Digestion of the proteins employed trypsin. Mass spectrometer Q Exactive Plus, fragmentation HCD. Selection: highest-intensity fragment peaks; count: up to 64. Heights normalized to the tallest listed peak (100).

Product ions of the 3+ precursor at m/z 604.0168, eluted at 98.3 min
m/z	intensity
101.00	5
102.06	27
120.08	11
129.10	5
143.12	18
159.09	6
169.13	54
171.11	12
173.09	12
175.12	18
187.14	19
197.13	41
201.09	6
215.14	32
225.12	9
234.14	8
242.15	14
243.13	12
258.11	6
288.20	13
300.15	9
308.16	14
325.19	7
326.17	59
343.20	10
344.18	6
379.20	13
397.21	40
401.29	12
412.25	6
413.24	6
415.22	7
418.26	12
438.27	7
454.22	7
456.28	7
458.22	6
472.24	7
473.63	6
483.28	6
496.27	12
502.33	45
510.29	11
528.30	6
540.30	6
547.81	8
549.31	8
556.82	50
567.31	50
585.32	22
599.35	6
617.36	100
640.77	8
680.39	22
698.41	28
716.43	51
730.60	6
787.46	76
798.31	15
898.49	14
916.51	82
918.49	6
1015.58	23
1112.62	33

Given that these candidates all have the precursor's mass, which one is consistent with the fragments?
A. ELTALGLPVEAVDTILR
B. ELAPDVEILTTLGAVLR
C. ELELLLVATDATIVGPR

A, sequence ELTALGLPVEAVDTILR.

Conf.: confident, 99%
Ion assignments:
y5 617.36
y8 916.51
y7 787.46
b3-18 326.17
internal PV-28 169.13
y6 716.43
y10^2 556.82
b6-18 567.31
y4 502.33
internal PV 197.13
b4-18 397.21
y10 1112.62
a2 215.14
b7 698.41
a1 102.06
y9 1015.58
b6 585.32
b7-18 680.39
internal LG-28 143.12
y1 175.12
y8-18 898.49
internal ALG 242.15
y2 288.20
b2 243.13
internal PVEAV 496.27
internal LG 171.11
y3 401.29
internal TA 173.09
b5-18 510.29
internal TALG 343.20
internal VEA 300.15
b2-18 225.12
y10-18^2 547.81
b4 415.22
y5-18 599.35
b3 344.18
internal EA 201.09
b5 528.30